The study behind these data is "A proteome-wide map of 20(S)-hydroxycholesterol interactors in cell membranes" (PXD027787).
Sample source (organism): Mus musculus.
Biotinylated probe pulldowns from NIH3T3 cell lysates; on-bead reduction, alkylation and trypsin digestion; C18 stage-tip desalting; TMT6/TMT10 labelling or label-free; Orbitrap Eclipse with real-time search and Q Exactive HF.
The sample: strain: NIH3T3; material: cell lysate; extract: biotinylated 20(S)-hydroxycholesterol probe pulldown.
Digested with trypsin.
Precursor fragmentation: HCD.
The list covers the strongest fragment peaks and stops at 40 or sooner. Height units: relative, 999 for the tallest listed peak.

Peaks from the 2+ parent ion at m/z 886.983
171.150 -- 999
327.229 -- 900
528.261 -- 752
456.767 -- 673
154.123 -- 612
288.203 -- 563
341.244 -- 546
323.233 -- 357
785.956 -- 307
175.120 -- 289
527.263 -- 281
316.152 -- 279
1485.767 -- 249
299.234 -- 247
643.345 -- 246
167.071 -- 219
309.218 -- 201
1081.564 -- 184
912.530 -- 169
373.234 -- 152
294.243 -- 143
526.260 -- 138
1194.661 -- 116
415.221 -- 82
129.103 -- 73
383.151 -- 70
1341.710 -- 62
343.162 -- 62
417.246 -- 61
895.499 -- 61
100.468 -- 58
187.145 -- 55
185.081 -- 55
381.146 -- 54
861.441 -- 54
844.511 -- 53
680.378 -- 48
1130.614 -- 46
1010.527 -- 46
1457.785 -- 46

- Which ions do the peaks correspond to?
  175.120 is y1, 288.203 is y2, 417.246 is y3, 643.345 is y5, 912.530 is y7, 456.767 is y7++, 785.956 is y13++, 316.152 is b3, 415.221 is b4, 861.441 is b8, 1130.614 is b10, 1485.767 is b13, 895.499 is y7-NH3, 1010.527 is y8-NH3, 1081.564 is y9-NH3, 1194.661 is y10-NH3, 1341.710 is y11-NH3

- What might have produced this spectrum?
  1) SDLVFLADLRPEEIR (prob. 99%)

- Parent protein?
  Carbohydrate sulfotransferase 14 (Chst14, Q80V53), residues 186 to 200.

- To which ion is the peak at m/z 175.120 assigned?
  m/z 175.120 is due to y1, that is, the last residue (R), charge 1+.

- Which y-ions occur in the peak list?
  y1, y2, y3, y5, y7 and y13.